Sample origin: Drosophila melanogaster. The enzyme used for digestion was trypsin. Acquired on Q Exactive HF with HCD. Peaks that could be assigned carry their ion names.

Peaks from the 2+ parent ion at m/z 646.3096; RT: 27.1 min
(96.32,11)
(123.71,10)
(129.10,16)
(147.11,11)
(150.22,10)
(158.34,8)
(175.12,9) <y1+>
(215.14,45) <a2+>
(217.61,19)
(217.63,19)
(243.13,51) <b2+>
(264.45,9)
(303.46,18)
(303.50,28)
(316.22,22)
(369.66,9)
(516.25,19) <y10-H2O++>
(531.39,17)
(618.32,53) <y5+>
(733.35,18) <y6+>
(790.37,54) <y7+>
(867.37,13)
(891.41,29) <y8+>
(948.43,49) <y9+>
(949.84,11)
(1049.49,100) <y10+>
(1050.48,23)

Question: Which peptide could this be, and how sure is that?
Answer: LETGTGDSEVQR [very high]

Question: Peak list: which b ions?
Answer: b2.

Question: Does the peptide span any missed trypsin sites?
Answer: Zero missed sites.

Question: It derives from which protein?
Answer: 26S proteasome regulatory subunit 8 (Rpt6R, Q9VA54), residues 253 to 264.